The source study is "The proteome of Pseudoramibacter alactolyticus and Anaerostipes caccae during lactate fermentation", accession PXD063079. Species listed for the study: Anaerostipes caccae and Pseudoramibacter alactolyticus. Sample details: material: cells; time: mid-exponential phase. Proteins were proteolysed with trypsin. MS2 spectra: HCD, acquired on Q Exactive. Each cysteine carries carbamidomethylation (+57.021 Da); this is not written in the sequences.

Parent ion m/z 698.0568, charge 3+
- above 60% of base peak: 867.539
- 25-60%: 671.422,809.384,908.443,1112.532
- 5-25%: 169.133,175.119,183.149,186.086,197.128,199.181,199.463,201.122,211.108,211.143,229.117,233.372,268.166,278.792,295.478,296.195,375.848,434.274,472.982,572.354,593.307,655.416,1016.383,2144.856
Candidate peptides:
#1 HVENITDVFGLPVVVAINR [good]
Modifications: none | Molecular formula: C95H154N26O27 | Theoretical neutral mass: 2091.1477 Da | Precursor error: +0.4 ppm | Share of listed intensity explained: 81% | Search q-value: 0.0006 | Taxon: Pseudoramibacter alactolyticus | Precursor neutral mass: 2091.149 Da | Stretches of unproven order: H1-I5, T6-D7, F9-G10, P12-V13, V15-N18
Fragment matches: 175.119 [y1], 572.354 [y5], 671.422 [y6], 867.539 [y8], 434.274 [y8++], 593.307 [b5], 809.384 [b7], 908.443 [b8], 1112.532 [b10], 169.133 [int(PV-CO)], 183.149 [int(LP-CO)], 197.128 [int(PV)], 201.122 [int(VE-CO)], 211.108 [int(VE-H2O)], 211.143 [int(LP)], 229.117 [int(VE)], 268.166 [int(GLP)], 296.195 [int(PVV)]